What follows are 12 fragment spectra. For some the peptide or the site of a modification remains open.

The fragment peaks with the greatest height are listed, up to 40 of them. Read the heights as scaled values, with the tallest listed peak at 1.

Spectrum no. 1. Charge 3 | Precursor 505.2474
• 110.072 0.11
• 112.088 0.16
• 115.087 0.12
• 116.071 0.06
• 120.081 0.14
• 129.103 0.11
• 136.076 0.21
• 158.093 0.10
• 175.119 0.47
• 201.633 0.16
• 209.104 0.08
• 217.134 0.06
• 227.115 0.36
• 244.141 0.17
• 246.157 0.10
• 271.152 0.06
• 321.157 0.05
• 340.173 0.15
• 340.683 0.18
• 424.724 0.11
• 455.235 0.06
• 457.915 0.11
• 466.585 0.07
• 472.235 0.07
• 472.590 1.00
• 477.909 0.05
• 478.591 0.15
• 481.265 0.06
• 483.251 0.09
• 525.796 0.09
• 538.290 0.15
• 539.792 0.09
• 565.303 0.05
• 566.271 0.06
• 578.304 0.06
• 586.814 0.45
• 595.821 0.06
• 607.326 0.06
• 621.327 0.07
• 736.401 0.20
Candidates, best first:
  SRPNS[Phospho]RPTSIYR, probability 99%
Calculated mass: 1512.7198 Da
Mass error: +0.4 ppm
Protein match: Altered inheritance of mitochondria protein 21 (NCU04757, Q7S696)
Observed mass: 1512.720 Da
Peak annotations:
• 110.072 0.11 unassigned
• 112.088 0.16 imm R-NH3
• 115.087 0.12 unassigned
• 116.071 0.06 unassigned
• 120.081 0.14 unassigned
• 129.103 0.11 unassigned
• 136.076 0.21 imm Y
• 158.093 0.10 y1-NH3
• 175.119 0.47 y1
• 201.633 0.16 unassigned
• 209.104 0.08 unassigned
• 217.134 0.06 unassigned
• 227.115 0.36 b2-NH3
• 244.141 0.17 b2
• 246.157 0.10 unassigned
• 271.152 0.06 unassigned
• 321.157 0.05 y2-NH3
• 340.173 0.15 unassigned
• 340.683 0.18 b6-H3PO4^2
• 424.724 0.11 unassigned
• 455.235 0.06 b4
• 457.915 0.11 unassigned
• 466.585 0.07 unassigned
• 472.235 0.07 unassigned
• 472.590 1.00 p-H3PO4^3
• 477.909 0.05 unassigned
• 478.591 0.15 unassigned
• 481.265 0.06 y8-H3PO4^2
• 483.251 0.09 b9-H3PO4^2
• 525.796 0.09 unassigned
• 538.290 0.15 y4
• 539.792 0.09 b10-H3PO4^2
• 565.303 0.05 unassigned
• 566.271 0.06 unassigned
• 578.304 0.06 unassigned
• 586.814 0.45 y10-H3PO4^2
• 595.821 0.06 unassigned
• 607.326 0.06 unassigned
• 621.327 0.07 y5-H2O
• 736.401 0.20 y6

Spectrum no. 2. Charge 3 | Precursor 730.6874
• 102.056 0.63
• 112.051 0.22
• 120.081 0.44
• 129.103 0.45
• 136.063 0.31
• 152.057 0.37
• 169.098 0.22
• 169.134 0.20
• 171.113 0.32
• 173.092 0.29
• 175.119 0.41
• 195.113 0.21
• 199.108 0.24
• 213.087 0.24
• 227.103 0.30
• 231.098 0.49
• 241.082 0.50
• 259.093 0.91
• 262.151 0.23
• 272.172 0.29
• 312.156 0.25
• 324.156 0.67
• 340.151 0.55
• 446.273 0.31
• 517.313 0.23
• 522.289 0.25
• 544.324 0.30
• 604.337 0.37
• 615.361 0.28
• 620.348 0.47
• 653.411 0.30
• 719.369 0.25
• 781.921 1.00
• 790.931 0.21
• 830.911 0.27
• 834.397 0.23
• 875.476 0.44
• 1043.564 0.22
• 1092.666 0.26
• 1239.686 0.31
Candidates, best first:
  EEVATPPEPVVS[Phospho]PYAGSKPR, probability 90%
Calculated mass: 2189.0406 Da
Mass error: -0.1 ppm
Protein match: NTF2 domain-containing protein (NCU09259, Q7SF51)
Observed mass: 2189.040 Da
Peak annotations:
• 102.056 0.63 a1
• 112.051 0.22 unassigned
• 120.081 0.44 unassigned
• 129.103 0.45 unassigned
• 136.063 0.31 unassigned
• 152.057 0.37 unassigned
• 169.098 0.22 unassigned
• 169.134 0.20 unassigned
• 171.113 0.32 internal VA
• 173.092 0.29 internal AT
• 175.119 0.41 y1
• 195.113 0.21 internal PP
• 199.108 0.24 internal TP
• 213.087 0.24 unassigned
• 227.103 0.30 internal PE
• 231.098 0.49 a2
• 241.082 0.50 b2-H2O
• 259.093 0.91 b2
• 262.151 0.23 unassigned
• 272.172 0.29 y2
• 312.156 0.25 unassigned
• 324.156 0.67 internal PPE
• 340.151 0.55 b3-H2O
• 446.273 0.31 unassigned
• 517.313 0.23 unassigned
• 522.289 0.25 y10-H3PO4^2
• 544.324 0.30 y5
• 604.337 0.37 unassigned
• 615.361 0.28 y6
• 620.348 0.47 y12-H3PO4^2
• 653.411 0.30 unassigned
• 719.369 0.25 unassigned
• 781.921 1.00 y15-H3PO4^2
• 790.931 0.21 unassigned
• 830.911 0.27 y15^2
• 834.397 0.23 unassigned
• 875.476 0.44 y8
• 1043.564 0.22 y10-H3PO4
• 1092.666 0.26 unassigned
• 1239.686 0.31 y12-H3PO4

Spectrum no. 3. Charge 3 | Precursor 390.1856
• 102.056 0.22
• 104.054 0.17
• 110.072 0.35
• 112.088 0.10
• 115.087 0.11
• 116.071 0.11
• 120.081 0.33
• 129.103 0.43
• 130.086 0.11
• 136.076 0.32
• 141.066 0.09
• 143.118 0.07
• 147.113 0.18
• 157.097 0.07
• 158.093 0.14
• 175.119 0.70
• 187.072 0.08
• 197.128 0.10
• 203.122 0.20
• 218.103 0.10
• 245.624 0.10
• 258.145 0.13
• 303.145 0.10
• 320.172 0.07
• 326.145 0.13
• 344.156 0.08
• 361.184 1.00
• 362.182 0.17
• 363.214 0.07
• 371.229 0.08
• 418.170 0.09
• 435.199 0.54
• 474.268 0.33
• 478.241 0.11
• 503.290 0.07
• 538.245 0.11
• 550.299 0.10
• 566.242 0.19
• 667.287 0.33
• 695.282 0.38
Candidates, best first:
  YRDMEIGER, probability 99%
Calculated mass: 1167.5343 Da
Mass error: +0.6 ppm
Protein match: Multifunctional protein pyr-3 (pyr-3, Q7S8A6)
Observed mass: 1167.535 Da
Peak annotations:
• 102.056 0.22 imm E
• 104.054 0.17 imm M
• 110.072 0.35 unassigned
• 112.088 0.10 imm R-NH3
• 115.087 0.11 unassigned
• 116.071 0.11 unassigned
• 120.081 0.33 unassigned
• 129.103 0.43 unassigned
• 130.086 0.11 unassigned
• 136.076 0.32 imm Y
• 141.066 0.09 unassigned
• 143.118 0.07 unassigned
• 147.113 0.18 unassigned
• 157.097 0.07 unassigned
• 158.093 0.14 y1-NH3
• 175.119 0.70 y1
• 187.072 0.08 internal GE
• 197.128 0.10 unassigned
• 203.122 0.20 unassigned
• 218.103 0.10 b3^2
• 245.624 0.10 unassigned
• 258.145 0.13 unassigned
• 303.145 0.10 b2-NH3
• 320.172 0.07 b2
• 326.145 0.13 unassigned
• 344.156 0.08 y3-NH3
• 361.184 1.00 y3
• 362.182 0.17 unassigned
• 363.214 0.07 unassigned
• 371.229 0.08 unassigned
• 418.170 0.09 b3-NH3
• 435.199 0.54 b3
• 474.268 0.33 y4
• 478.241 0.11 unassigned
• 503.290 0.07 unassigned
• 538.245 0.11 a4
• 550.299 0.10 unassigned
• 566.242 0.19 b4
• 667.287 0.33 a5
• 695.282 0.38 b5

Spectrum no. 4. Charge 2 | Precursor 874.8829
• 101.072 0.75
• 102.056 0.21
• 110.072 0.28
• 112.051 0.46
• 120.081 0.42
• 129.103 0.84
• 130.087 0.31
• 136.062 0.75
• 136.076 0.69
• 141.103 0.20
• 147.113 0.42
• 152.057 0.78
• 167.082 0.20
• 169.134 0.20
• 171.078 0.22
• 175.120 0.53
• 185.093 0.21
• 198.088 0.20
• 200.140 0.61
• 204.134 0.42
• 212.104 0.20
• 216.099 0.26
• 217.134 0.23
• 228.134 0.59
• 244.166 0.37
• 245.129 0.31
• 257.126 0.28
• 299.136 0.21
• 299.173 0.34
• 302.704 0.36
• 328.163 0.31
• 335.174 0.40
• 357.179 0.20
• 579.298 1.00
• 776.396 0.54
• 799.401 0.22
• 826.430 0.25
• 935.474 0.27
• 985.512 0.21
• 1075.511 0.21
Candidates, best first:
  TSQSTAAS[Phospho]PTSAPFMGK, probability 70%
  TS[Phospho]QSTAASPTSAPFMGK, probability 5%
  TSQS[Phospho]TAASPTSAPFMGK, probability 5%
Too few site-determining ions to place the modification firmly.
Protein match: 1-phosphatidylinositol-3-phosphate 5-kinase (NCU02083, Q7SEY1)
Observed mass: 1747.751 Da
Peak annotations for the leading candidate:
• 101.072 0.75 imm Q
• 102.056 0.21 unassigned
• 110.072 0.28 unassigned
• 112.051 0.46 unassigned
• 120.081 0.42 imm F
• 129.103 0.84 y1-H2O
• 130.087 0.31 y1-NH3
• 136.062 0.75 unassigned
• 136.076 0.69 unassigned
• 141.103 0.20 unassigned
• 147.113 0.42 y1
• 152.057 0.78 unassigned
• 167.082 0.20 unassigned
• 169.134 0.20 unassigned
• 171.078 0.22 b2-H2O
• 175.120 0.53 unassigned
• 185.093 0.21 unassigned
• 198.088 0.20 unassigned
• 200.140 0.61 unassigned
• 204.134 0.42 y2
• 212.104 0.20 unassigned
• 216.099 0.26 unassigned
• 217.134 0.23 unassigned
• 228.134 0.59 unassigned
• 244.166 0.37 unassigned
• 245.129 0.31 unassigned
• 257.126 0.28 unassigned
• 299.136 0.21 b3-H2O
• 299.173 0.34 unassigned
• 302.704 0.36 unassigned
• 328.163 0.31 unassigned
• 335.174 0.40 y3
• 357.179 0.20 internal PTSA
• 579.298 1.00 y5
• 776.396 0.54 unassigned
• 799.401 0.22 unassigned
• 826.430 0.25 unassigned
• 935.474 0.27 y9
• 985.512 0.21 unassigned
• 1075.511 0.21 y11-H3PO4

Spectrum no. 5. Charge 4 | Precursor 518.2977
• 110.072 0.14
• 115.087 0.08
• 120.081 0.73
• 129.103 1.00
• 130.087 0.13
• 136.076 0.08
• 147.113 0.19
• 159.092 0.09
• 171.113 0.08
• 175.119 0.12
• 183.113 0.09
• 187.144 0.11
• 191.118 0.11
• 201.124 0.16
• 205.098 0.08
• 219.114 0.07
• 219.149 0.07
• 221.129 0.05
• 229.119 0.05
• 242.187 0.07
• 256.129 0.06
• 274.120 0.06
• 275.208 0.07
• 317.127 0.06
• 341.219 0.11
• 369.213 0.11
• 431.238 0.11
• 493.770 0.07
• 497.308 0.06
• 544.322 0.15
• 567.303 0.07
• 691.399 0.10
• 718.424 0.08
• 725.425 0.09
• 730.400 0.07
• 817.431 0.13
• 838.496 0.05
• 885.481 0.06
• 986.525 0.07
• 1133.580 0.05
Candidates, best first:
  LDLKPTGLVFTGHSDTLKK, probability 99%
Calculated mass: 2069.1521 Da
Mass error: +4.6 ppm
Protein match: Heat shock protein 90-associated (hsp90a, F5HII2)
Observed mass: 2069.162 Da
Peak annotations:
• 110.072 0.14 imm H
• 115.087 0.08 unassigned
• 120.081 0.73 imm F
• 129.103 1.00 y1-H2O
• 130.087 0.13 y1-NH3
• 136.076 0.08 unassigned
• 147.113 0.19 y1
• 159.092 0.09 unassigned
• 171.113 0.08 unassigned
• 175.119 0.12 unassigned
• 183.113 0.09 unassigned
• 187.144 0.11 unassigned
• 191.118 0.11 unassigned
• 201.124 0.16 a2
• 205.098 0.08 unassigned
• 219.114 0.07 unassigned
• 219.149 0.07 unassigned
• 221.129 0.05 unassigned
• 229.119 0.05 b2
• 242.187 0.07 unassigned
• 256.129 0.06 internal PTG
• 274.120 0.06 unassigned
• 275.208 0.07 y2
• 317.127 0.06 unassigned
• 341.219 0.11 unassigned
• 369.213 0.11 internal PTGL
• 431.238 0.11 unassigned
• 493.770 0.07 y9^2
• 497.308 0.06 unassigned
• 544.322 0.15 unassigned
• 567.303 0.07 y10^2
• 691.399 0.10 y6
• 718.424 0.08 unassigned
• 725.425 0.09 b7
• 730.400 0.07 unassigned
• 817.431 0.13 unassigned
• 838.496 0.05 b8
• 885.481 0.06 y8
• 986.525 0.07 y9
• 1133.580 0.05 unassigned

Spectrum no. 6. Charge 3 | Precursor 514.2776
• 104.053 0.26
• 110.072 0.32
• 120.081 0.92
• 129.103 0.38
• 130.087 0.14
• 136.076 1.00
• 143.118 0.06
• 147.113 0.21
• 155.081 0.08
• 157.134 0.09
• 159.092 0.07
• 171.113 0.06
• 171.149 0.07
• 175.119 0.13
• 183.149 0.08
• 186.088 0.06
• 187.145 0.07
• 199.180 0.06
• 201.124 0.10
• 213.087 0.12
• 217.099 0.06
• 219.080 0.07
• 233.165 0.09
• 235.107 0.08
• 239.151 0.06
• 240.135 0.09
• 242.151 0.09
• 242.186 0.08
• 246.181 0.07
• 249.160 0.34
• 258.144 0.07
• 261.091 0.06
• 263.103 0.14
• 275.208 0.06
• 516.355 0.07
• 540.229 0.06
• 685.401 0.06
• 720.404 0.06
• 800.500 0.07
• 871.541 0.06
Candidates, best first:
  YLFDMANGLIQKK, probability 90%
Calculated mass: 1539.8119 Da
Mass error: -0.6 ppm
Protein match: Pumilio domain-containing protein (NCU09380, Q7SCW4)
Observed mass: 1539.811 Da
Peak annotations:
• 104.053 0.26 imm M
• 110.072 0.32 unassigned
• 120.081 0.92 imm F
• 129.103 0.38 y1-H2O
• 130.087 0.14 y1-NH3
• 136.076 1.00 imm Y
• 143.118 0.06 internal GL-CO
• 147.113 0.21 y1
• 155.081 0.08 unassigned
• 157.134 0.09 unassigned
• 159.092 0.07 unassigned
• 171.113 0.06 internal GL
• 171.149 0.07 unassigned
• 175.119 0.13 unassigned
• 183.149 0.08 unassigned
• 186.088 0.06 internal AN
• 187.145 0.07 unassigned
• 199.180 0.06 unassigned
• 201.124 0.10 unassigned
• 213.087 0.12 unassigned
• 217.099 0.06 unassigned
• 219.080 0.07 unassigned
• 233.165 0.09 unassigned
• 235.107 0.08 internal FD-CO
• 239.151 0.06 unassigned
• 240.135 0.09 unassigned
• 242.151 0.09 internal IQ
• 242.186 0.08 unassigned
• 246.181 0.07 unassigned
• 249.160 0.34 a2
• 258.144 0.07 unassigned
• 261.091 0.06 unassigned
• 263.103 0.14 internal FD
• 275.208 0.06 y2
• 516.355 0.07 y4
• 540.229 0.06 unassigned
• 685.401 0.06 unassigned
• 720.404 0.06 unassigned
• 800.500 0.07 y7
• 871.541 0.06 y8

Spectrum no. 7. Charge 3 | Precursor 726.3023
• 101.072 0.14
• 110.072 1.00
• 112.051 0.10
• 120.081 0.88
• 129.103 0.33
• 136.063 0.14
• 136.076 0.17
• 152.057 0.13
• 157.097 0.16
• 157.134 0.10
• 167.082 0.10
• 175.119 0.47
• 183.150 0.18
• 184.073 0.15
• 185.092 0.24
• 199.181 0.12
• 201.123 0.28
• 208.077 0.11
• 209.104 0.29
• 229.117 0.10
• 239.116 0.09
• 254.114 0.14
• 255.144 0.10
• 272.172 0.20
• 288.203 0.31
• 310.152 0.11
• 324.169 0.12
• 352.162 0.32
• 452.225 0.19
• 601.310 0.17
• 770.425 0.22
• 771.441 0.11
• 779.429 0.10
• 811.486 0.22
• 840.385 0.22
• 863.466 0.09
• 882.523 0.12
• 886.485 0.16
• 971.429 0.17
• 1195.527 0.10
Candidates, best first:
  S[Phospho]PSMADSILSHMSSVDYNR, probability 40%
  SPSMADS[Phospho]ILSHMSSVDYNR, probability 25%
  SPS[Phospho]MADSILSHMSSVDYNR, probability 20%
  SPSMADSILS[Phospho]HMSSVDYNR, probability 5%
Too few site-determining ions to place the modification firmly.
Protein match: non-specific serine/threonine protein kinase (stk-22, Q1K5E5)
Observed mass: 2175.885 Da
Peak annotations for the leading candidate:
• 101.072 0.14 unassigned
• 110.072 1.00 imm H
• 112.051 0.10 unassigned
• 120.081 0.88 unassigned
• 129.103 0.33 unassigned
• 136.063 0.14 unassigned
• 136.076 0.17 imm Y
• 152.057 0.13 unassigned
• 157.097 0.16 unassigned
• 157.134 0.10 unassigned
• 167.082 0.10 b2-H3PO4
• 175.119 0.47 y1
• 183.150 0.18 unassigned
• 184.073 0.15 unassigned
• 185.092 0.24 unassigned
• 199.181 0.12 unassigned
• 201.123 0.28 unassigned
• 208.077 0.11 unassigned
• 209.104 0.29 unassigned
• 229.117 0.10 unassigned
• 239.116 0.09 unassigned
• 254.114 0.14 b3-H3PO4
• 255.144 0.10 unassigned
• 272.172 0.20 unassigned
• 288.203 0.31 unassigned
• 310.152 0.11 unassigned
• 324.169 0.12 unassigned
• 352.162 0.32 unassigned
• 452.225 0.19 y3
• 601.310 0.17 unassigned
• 770.425 0.22 unassigned
• 771.441 0.11 unassigned
• 779.429 0.10 unassigned
• 811.486 0.22 unassigned
• 840.385 0.22 y7
• 863.466 0.09 unassigned
• 882.523 0.12 unassigned
• 886.485 0.16 unassigned
• 971.429 0.17 y8
• 1195.527 0.10 y10

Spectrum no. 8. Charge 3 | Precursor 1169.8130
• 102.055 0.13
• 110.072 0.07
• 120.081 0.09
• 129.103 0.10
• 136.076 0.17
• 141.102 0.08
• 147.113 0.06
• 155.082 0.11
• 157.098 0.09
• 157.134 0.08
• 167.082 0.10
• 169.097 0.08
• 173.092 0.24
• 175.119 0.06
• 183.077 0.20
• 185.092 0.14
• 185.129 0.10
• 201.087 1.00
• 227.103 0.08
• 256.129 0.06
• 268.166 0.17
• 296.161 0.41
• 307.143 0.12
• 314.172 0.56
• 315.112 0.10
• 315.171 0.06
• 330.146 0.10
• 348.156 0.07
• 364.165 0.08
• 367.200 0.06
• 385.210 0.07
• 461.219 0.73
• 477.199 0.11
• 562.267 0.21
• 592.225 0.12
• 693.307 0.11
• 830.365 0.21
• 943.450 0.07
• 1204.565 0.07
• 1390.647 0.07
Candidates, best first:
  EALAPS[Phospho]YEDGESTTEEEAQADNFIHMTPGC[Carbamidomethyl]K, probability 25%
  EALAPSYEDGES[Phospho]TTEEEAQADNFIHMTPGC[Carbamidomethyl]K, probability 25%
  EALAPSYEDGESTT[Phospho]EEEAQADNFIHMTPGC[Carbamidomethyl]K, probability 15%
  EALAPSYEDGEST[Phospho]TEEEAQADNFIHMTPGC[Carbamidomethyl]K, probability 15%
Too few site-determining ions to place the modification firmly.
Observed mass: 3506.417 Da
Peak annotations for the leading candidate:
• 102.055 0.13 a1
• 110.072 0.07 imm H
• 120.081 0.09 imm F
• 129.103 0.10 y1-H2O
• 136.076 0.17 imm Y
• 141.102 0.08 internal AP-CO
• 147.113 0.06 y1
• 155.082 0.11 internal PG
• 157.098 0.09 unassigned
• 157.134 0.08 internal AL-CO
• 167.082 0.10 unassigned
• 169.097 0.08 internal AP
• 173.092 0.24 a2
• 175.119 0.06 unassigned
• 183.077 0.20 b2-H2O
• 185.092 0.14 unassigned
• 185.129 0.10 internal AL
• 201.087 1.00 b2
• 227.103 0.08 unassigned
• 256.129 0.06 internal TPG
• 268.166 0.17 unassigned
• 296.161 0.41 b3-H2O
• 307.143 0.12 y2
• 314.172 0.56 b3
• 315.112 0.10 internal PGC[Carbamidomethyl]
• 315.171 0.06 unassigned
• 330.146 0.10 internal MTP
• 348.156 0.07 unassigned
• 364.165 0.08 y3
• 367.200 0.06 b4-H2O
• 385.210 0.07 b4
• 461.219 0.73 y4
• 477.199 0.11 unassigned
• 562.267 0.21 y5
• 592.225 0.12 unassigned
• 693.307 0.11 y6
• 830.365 0.21 y7
• 943.450 0.07 y8
• 1204.565 0.07 y10
• 1390.647 0.07 unassigned

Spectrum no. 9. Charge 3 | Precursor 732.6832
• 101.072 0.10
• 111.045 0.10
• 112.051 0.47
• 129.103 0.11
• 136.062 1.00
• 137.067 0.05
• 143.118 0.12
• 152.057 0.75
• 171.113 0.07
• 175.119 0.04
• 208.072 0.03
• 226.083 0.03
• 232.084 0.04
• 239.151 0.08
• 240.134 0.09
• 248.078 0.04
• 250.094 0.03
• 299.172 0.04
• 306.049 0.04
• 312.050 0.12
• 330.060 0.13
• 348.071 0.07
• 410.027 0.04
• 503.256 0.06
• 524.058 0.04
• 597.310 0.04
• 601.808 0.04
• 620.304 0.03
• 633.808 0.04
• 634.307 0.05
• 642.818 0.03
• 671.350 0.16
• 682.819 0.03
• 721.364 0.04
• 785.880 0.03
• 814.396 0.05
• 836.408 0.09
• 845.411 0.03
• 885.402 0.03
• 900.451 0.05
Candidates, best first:
  AVQKTESAAASGRTS[Phospho]PAPSSGR, probability 70%
  AVQKTESAAASGRT[Phospho]SPAPSSGR, probability 10%
  AVQKTESAAAS[Phospho]GRTSPAPSSGR, probability 5%
  AVQKTES[Phospho]AAASGRTSPAPSSGR, probability 5%
Too few site-determining ions to place the modification firmly.
Protein match: Elongation factor 1-alpha (NCU04790, V5IKU8)
Observed mass: 2195.028 Da
Peak annotations for the leading candidate:
• 101.072 0.10 imm Q
• 111.045 0.10 unassigned
• 112.051 0.47 unassigned
• 129.103 0.11 unassigned
• 136.062 1.00 unassigned
• 137.067 0.05 unassigned
• 143.118 0.12 a2
• 152.057 0.75 unassigned
• 171.113 0.07 b2
• 175.119 0.04 y1
• 208.072 0.03 unassigned
• 226.083 0.03 unassigned
• 232.084 0.04 unassigned
• 239.151 0.08 unassigned
• 240.134 0.09 unassigned
• 248.078 0.04 unassigned
• 250.094 0.03 unassigned
• 299.172 0.04 b3
• 306.049 0.04 unassigned
• 312.050 0.12 unassigned
• 330.060 0.13 unassigned
• 348.071 0.07 unassigned
• 410.027 0.04 unassigned
• 503.256 0.06 y5
• 524.058 0.04 unassigned
• 597.310 0.04 unassigned
• 601.808 0.04 unassigned
• 620.304 0.03 unassigned
• 633.808 0.04 unassigned
• 634.307 0.05 unassigned
• 642.818 0.03 unassigned
• 671.350 0.16 y7
• 682.819 0.03 unassigned
• 721.364 0.04 y16-H3PO4^2
• 785.880 0.03 y17-H3PO4^2
• 814.396 0.05 unassigned
• 836.408 0.09 y18-H3PO4^2
• 845.411 0.03 unassigned
• 885.402 0.03 y18^2
• 900.451 0.05 y19-H3PO4^2

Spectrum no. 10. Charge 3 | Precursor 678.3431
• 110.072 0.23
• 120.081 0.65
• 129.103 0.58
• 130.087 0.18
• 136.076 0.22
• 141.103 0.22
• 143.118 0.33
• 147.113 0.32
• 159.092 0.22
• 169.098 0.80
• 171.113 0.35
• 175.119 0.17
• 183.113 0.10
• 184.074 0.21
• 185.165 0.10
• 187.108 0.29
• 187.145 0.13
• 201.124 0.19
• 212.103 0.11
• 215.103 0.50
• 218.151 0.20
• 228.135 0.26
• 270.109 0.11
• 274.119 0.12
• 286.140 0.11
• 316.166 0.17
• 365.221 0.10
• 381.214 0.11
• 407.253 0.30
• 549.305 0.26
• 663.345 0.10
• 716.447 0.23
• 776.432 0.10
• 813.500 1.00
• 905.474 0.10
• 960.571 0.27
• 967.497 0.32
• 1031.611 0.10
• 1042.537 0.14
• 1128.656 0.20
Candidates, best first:
  VDATLSWFAHELNPSFAK, probability 99%
Calculated mass: 2032.0054 Da
Mass error: +1.0 ppm
Protein match: ABC transporter (NCU05226, Q7S8I2)
Observed mass: 2032.007 Da
Peak annotations:
• 110.072 0.23 imm H
• 120.081 0.65 imm F
• 129.103 0.58 y1-H2O
• 130.087 0.18 y1-NH3
• 136.076 0.22 unassigned
• 141.103 0.22 unassigned
• 143.118 0.33 unassigned
• 147.113 0.32 y1
• 159.092 0.22 imm W
• 169.098 0.80 unassigned
• 171.113 0.35 unassigned
• 175.119 0.17 unassigned
• 183.113 0.10 y3^2
• 184.074 0.21 unassigned
• 185.165 0.10 unassigned
• 187.108 0.29 a2
• 187.145 0.13 unassigned
• 201.124 0.19 y2-NH3
• 212.103 0.11 unassigned
• 215.103 0.50 b2
• 218.151 0.20 y2
• 228.135 0.26 unassigned
• 270.109 0.11 unassigned
• 274.119 0.12 unassigned
• 286.140 0.11 b3
• 316.166 0.17 unassigned
• 365.221 0.10 y3
• 381.214 0.11 unassigned
• 407.253 0.30 unassigned
• 549.305 0.26 y5
• 663.345 0.10 y6
• 716.447 0.23 unassigned
• 776.432 0.10 y7
• 813.500 1.00 unassigned
• 905.474 0.10 y8
• 960.571 0.27 unassigned
• 967.497 0.32 unassigned
• 1031.611 0.10 unassigned
• 1042.537 0.14 y9
• 1128.656 0.20 unassigned

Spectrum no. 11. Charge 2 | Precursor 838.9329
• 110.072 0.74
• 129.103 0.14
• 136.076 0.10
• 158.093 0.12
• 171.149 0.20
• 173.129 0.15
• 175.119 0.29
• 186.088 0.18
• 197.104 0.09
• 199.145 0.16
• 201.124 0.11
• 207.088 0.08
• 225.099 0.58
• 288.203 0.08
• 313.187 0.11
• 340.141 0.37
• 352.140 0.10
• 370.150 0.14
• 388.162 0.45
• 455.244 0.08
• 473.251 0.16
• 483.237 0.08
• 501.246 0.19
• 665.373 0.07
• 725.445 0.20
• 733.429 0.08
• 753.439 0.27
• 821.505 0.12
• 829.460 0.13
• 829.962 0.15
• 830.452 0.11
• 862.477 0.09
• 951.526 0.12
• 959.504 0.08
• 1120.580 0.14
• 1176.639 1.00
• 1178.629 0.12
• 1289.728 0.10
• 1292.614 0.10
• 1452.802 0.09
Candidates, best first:
  HSYIPQGSLISYGVR, probability 90%
Calculated mass: 1675.8682 Da
Mass error: -10.1 ppm
Protein match: Mannose-1-phosphate guanyltransferase (NCU02414, Q7S4E5)
Observed mass: 1675.851 Da
Peak annotations:
• 110.072 0.74 imm H
• 129.103 0.14 unassigned
• 136.076 0.10 imm Y
• 158.093 0.12 y1-NH3
• 171.149 0.20 unassigned
• 173.129 0.15 internal SL-CO
• 175.119 0.29 y1
• 186.088 0.18 internal QG
• 197.104 0.09 a2
• 199.145 0.16 unassigned
• 201.124 0.11 internal SL
• 207.088 0.08 b2-H2O
• 225.099 0.58 b2
• 288.203 0.08 unassigned
• 313.187 0.11 unassigned
• 340.141 0.37 unassigned
• 352.140 0.10 unassigned
• 370.150 0.14 b3-H2O
• 388.162 0.45 b3
• 455.244 0.08 unassigned
• 473.251 0.16 a4
• 483.237 0.08 b4-H2O
• 501.246 0.19 b4
• 665.373 0.07 unassigned
• 725.445 0.20 unassigned
• 733.429 0.08 unassigned
• 753.439 0.27 unassigned
• 821.505 0.12 unassigned
• 829.460 0.13 unassigned
• 829.962 0.15 unassigned
• 830.452 0.11 unassigned
• 862.477 0.09 unassigned
• 951.526 0.12 y9
• 959.504 0.08 unassigned
• 1120.580 0.14 unassigned
• 1176.639 1.00 y11
• 1178.629 0.12 unassigned
• 1289.728 0.10 y12
• 1292.614 0.10 unassigned
• 1452.802 0.09 unassigned

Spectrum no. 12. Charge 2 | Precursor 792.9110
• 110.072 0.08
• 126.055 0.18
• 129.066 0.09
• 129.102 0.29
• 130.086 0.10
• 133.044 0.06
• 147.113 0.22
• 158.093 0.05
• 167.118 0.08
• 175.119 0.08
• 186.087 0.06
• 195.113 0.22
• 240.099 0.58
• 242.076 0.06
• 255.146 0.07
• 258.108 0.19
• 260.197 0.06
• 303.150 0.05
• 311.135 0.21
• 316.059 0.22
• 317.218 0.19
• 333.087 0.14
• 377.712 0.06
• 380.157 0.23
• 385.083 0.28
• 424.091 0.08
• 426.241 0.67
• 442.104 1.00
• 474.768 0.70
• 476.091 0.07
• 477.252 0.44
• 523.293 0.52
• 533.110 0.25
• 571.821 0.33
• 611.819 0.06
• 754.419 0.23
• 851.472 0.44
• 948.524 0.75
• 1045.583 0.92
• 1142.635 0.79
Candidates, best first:
  EQANPPPPPAAATAPR, probability 90%
Calculated mass: 1583.8056 Da
Mass error: +1.2 ppm
Protein match: GTPase-activating protein GYP5 (NCU08499, Q7RUP0)
Observed mass: 1583.807 Da
Peak annotations:
• 110.072 0.08 unassigned
• 126.055 0.18 unassigned
• 129.066 0.09 unassigned
• 129.102 0.29 unassigned
• 130.086 0.10 unassigned
• 133.044 0.06 unassigned
• 147.113 0.22 unassigned
• 158.093 0.05 y1-NH3
• 167.118 0.08 internal PP-CO
• 175.119 0.08 y1
• 186.087 0.06 internal AN
• 195.113 0.22 internal PP
• 240.099 0.58 b2-H2O
• 242.076 0.06 unassigned
• 255.146 0.07 y2-NH3
• 258.108 0.19 b2
• 260.197 0.06 unassigned
• 303.150 0.05 unassigned
• 311.135 0.21 b3-H2O
• 316.059 0.22 unassigned
• 317.218 0.19 unassigned
• 333.087 0.14 unassigned
• 377.712 0.06 y8^2
• 380.157 0.23 unassigned
• 385.083 0.28 unassigned
• 424.091 0.08 unassigned
• 426.241 0.67 y9^2
• 442.104 1.00 unassigned
• 474.768 0.70 y10^2
• 476.091 0.07 unassigned
• 477.252 0.44 unassigned
• 523.293 0.52 y11^2
• 533.110 0.25 unassigned
• 571.821 0.33 y12^2
• 611.819 0.06 unassigned
• 754.419 0.23 y8
• 851.472 0.44 y9
• 948.524 0.75 y10
• 1045.583 0.92 y11
• 1142.635 0.79 y12

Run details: The analysed material came from Neurospora crassa. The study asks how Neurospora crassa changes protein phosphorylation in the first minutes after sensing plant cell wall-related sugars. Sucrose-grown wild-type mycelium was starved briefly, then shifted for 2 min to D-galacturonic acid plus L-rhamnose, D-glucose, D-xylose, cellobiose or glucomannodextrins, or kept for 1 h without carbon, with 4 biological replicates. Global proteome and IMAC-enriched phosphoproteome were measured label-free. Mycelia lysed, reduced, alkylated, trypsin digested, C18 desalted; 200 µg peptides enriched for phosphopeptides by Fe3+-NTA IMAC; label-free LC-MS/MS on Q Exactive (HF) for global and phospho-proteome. The peptides result from digestion with trypsin.